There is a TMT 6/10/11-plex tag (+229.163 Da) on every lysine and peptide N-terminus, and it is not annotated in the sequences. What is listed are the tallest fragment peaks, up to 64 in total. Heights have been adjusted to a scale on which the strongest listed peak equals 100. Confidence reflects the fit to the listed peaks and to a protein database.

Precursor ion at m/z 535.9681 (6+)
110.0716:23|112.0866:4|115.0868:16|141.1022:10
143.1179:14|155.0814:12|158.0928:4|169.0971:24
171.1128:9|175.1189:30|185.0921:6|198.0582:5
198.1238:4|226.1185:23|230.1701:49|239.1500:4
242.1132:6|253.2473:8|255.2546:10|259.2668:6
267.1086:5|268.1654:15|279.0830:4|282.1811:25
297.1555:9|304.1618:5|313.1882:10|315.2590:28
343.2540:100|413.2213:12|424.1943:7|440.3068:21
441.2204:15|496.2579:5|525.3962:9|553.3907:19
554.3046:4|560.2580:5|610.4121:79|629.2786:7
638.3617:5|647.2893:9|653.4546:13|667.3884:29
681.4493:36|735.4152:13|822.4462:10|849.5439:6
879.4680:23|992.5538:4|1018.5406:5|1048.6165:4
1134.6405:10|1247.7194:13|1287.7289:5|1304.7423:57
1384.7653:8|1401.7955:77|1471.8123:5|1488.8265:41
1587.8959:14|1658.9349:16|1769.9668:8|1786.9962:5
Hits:
* LPLGAPALM(ox)MSPQAVSPGLVRPDLLHER (possible)
* LPLGAPALMM(ox)SPQAVSPGLVRPDLLHER (possible)
From protein: Oil body-associated protein 2A (KIW84_015179, A0A9D5BQ22); Residues: 165-192
Peak annotations for the first candidate: {"110.0716": "immonium H", "112.0866": "immonium R-NH3", "141.1022": "int. AP-CO", "143.1179": "int. LG-CO", "155.0814": "int. PG", "158.0928": "y1-NH3", "169.0971": "int. AP", "171.1128": "int. LG", "175.1189": "y1", "185.0921": "int. SP", "198.1238": "int. PQ-CO", "226.1185": "int. PQ", "230.1701": "tag ion", "242.1132": "int. SPG", "267.1086": "int. HE", "268.1654": "int. PLG", "279.0830": "int. M(ox)M", "282.1811": "int. PAL", "297.1555": "int. PQA", "304.1618": "y2", "315.2590": "a1", "343.2540": "b1", "424.1943": "y3-NH3", "440.3068": "b2", "441.2204": "y3", "525.3962": "a3", "553.3907": "b3", "554.3046": "y4", "560.2580": "int. PALM(ox)M", "610.4121": "b4", "647.2893": "int. PALM(ox)MS", "653.4546": "a5", "667.3884": "y5", "681.4493": "b5", "849.5439": "b7", "879.4680": "y7", "1018.5406": "y8-NH3", "1134.6405": "y9", "1247.7194": "y10", "1304.7423": "y11", "1384.7653": "y12-NH3", "1401.7955": "y12", "1471.8123": "y13-NH3", "1488.8265": "y13", "1587.8959": "y14", "1658.9349": "y15", "1769.9668": "y16-NH3", "1786.9962": "y16"}

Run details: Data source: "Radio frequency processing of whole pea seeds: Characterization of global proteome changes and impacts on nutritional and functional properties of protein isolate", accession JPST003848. The sample originates from Lathyrus oleraceus subsp. oleraceus. Sample details: material: seed protein isolate. Peptides were generated by digestion with trypsin. Instrument = Q Exactive.